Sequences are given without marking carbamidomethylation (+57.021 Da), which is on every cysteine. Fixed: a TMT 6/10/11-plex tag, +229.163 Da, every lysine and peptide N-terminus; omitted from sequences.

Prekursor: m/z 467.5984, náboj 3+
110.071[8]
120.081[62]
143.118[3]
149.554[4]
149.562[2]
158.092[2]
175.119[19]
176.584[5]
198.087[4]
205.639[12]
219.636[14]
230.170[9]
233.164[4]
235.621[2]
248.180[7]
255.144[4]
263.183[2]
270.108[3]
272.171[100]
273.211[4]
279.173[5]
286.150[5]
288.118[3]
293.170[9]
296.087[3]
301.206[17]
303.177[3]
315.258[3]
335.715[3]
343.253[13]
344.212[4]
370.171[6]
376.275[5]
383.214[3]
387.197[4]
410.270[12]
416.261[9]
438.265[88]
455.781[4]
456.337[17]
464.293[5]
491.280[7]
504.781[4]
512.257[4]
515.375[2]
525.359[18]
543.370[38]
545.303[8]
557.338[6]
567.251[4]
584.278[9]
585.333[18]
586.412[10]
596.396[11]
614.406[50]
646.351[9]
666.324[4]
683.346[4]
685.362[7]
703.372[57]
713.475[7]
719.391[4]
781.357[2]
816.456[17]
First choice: not identified
Precursor neutral mass: 1399.773 Da

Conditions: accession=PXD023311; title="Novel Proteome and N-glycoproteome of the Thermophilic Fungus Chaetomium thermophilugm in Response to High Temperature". Organism: Thermochaetoides thermophila. Recorded for this sample: strain: CGMCC 3.17990; material: mycelium; medium: CCM medium; time: 3 days growth; temperature: 30, 50 and 55 °C mixed in one TMT set; fraction: 13. Digest: trypsin. Acquired on Q Exactive Plus with HCD.